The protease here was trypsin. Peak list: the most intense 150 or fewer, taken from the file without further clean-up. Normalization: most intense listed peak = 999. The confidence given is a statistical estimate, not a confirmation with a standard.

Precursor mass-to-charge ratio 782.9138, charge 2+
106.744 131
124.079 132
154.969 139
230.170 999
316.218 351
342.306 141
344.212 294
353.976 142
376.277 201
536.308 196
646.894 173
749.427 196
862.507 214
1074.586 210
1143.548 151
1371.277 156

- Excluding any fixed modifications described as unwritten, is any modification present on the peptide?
  Affirmative: a TMT 6/10/11-plex tag on the N-terminus, oxidation on M2, carbamidomethylation on C8 and a TMT 6/10/11-plex tag on K9.

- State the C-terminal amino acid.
  Lysine [K].

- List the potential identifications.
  {"(tmt)-NM(ox)PDLNVC(cam)K(tmt)": "99%"}

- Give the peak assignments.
  376.277 is y(1), 536.308 is y(2), 749.427 is y(4), 862.507 is y(5), 1074.586 is y(7), 344.212 is b(1), 316.218 is a(1), 230.170 is tag ion

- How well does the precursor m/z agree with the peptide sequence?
  With a calculated m/z of 782.9150, the error comes to -1.6 ppm.

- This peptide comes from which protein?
  BMP-2-inducible protein kinase (BMP2K, Q9NSY1), residues 85 to 93.